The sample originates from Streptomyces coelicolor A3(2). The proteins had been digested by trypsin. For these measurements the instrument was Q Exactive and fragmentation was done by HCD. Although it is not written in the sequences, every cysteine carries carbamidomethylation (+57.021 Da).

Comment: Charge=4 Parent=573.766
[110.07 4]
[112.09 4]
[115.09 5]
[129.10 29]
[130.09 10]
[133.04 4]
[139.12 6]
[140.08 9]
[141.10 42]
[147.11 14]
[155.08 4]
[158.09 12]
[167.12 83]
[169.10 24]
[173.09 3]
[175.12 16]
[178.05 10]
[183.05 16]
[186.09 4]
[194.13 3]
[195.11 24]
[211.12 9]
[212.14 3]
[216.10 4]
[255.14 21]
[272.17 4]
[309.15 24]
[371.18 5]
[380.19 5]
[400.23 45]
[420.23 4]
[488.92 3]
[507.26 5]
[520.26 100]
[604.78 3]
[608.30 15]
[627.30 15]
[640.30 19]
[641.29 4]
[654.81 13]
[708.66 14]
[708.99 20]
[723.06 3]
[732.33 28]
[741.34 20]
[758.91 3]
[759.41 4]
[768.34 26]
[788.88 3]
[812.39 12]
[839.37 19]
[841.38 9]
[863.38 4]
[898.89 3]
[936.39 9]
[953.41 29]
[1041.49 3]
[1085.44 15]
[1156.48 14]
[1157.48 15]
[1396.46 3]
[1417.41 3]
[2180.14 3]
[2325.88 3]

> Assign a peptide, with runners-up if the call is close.
PAEDTNAERPGDARAPEDGAPR (99%)

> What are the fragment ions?
- 112.09: imm R-NH3
- 141.10: a2
- 155.08: int. PG
- 158.09: y1-NH3
- 169.10: b2
- 175.12: y1
- 186.09: int. NA
- 216.10: int. TN
- 255.14: y2-NH3
- 272.17: y2
- 371.18: y7++
- 400.23: y4
- 488.92: y14+++
- 520.26: y10++
- 627.30: y18+++
- 654.81: y13++
- 708.66: y20+++
- 708.99: y20+++ isotope
- 732.33: y21+++
- 741.34: y7
- 788.88: y15-NH3++
- 812.39: y8

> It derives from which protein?
Integral membrane protein (SCO4825, Q9K3J5), residues 2 to 23.

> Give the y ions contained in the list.
y1, y2, y4, y7, y8, y10, y13, y14, y18, y20 and y21.